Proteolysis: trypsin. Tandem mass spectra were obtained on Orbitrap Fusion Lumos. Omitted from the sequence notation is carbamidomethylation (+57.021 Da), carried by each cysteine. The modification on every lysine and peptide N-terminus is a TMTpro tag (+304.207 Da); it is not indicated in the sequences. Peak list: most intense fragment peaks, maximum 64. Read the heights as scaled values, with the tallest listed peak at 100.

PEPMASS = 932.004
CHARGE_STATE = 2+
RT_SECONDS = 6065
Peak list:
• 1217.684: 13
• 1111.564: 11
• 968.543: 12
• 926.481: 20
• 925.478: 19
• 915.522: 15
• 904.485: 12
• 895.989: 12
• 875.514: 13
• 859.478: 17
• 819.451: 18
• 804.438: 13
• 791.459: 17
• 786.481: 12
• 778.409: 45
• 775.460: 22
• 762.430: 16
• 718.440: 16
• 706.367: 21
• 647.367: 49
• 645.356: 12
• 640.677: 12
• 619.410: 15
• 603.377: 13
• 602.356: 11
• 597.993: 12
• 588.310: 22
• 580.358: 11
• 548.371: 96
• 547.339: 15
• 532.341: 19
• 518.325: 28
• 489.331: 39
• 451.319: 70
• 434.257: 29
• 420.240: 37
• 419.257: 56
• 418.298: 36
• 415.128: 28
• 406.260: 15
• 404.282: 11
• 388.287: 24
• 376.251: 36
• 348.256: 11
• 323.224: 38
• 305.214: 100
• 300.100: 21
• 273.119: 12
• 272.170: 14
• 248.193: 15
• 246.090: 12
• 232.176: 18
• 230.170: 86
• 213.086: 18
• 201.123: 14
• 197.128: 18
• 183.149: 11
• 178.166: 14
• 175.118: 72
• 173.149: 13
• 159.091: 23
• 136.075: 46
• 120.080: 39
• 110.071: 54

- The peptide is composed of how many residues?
  10 amino acid residues.

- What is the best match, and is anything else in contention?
  NVEMFMNIEK
Confidence: almost certain, 99%

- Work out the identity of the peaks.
  y1 = 451.319, y2 = 580.358, b1 = 419.257, b2 = 518.325, b3 = 647.367, b4 = 778.409, b5 = 925.478, imm. F = 120.080, whole tag = 305.214, b5 M+1 = 926.481